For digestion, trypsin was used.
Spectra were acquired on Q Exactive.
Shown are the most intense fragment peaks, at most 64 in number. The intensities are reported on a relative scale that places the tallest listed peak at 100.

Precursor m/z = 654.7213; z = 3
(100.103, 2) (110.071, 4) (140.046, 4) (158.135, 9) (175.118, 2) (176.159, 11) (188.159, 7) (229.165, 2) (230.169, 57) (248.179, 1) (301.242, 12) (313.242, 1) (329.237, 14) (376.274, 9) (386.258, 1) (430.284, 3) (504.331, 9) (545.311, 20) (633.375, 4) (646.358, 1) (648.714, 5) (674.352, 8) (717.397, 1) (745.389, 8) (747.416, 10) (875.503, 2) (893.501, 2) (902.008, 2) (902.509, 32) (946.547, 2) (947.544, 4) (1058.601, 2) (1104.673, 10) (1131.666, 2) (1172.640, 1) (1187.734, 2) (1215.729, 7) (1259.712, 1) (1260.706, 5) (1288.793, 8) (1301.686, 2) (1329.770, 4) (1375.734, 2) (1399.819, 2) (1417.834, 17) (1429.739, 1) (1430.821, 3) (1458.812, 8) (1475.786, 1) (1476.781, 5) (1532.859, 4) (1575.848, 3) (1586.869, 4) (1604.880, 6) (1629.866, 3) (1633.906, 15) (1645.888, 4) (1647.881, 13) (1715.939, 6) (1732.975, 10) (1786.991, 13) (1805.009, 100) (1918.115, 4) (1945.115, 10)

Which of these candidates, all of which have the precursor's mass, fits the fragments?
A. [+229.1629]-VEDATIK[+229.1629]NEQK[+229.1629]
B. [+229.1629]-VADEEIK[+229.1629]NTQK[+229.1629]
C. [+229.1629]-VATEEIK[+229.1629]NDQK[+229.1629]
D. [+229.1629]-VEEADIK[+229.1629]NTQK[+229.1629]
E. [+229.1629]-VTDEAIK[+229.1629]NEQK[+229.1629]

Answer E: [+229.1629]-VTDEAIK[+229.1629]NEQK[+229.1629].

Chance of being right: 99%
Identified fragments: 376.27 y1+; 504.33 y2+; 633.38 y3+; 747.42 y4+; 1104.67 y5+; 1288.79 y7+; 1417.83 y8+; 1532.86 y9+; 1633.91 y10+; 329.24 b1+; 430.28 b2+; 545.31 b3+; 674.35 b4+; 745.39 b5+; 1215.73 b7+; 1329.77 b8+; 1458.81 b9+; 1586.87 b10+; 1399.82 y8-H2O+; 301.24 a1+; 646.36 a4+; 717.40 a5+; 1187.73 a7+; 1430.82 a9+; 648.71 p-H2O+++; 230.17 intact tag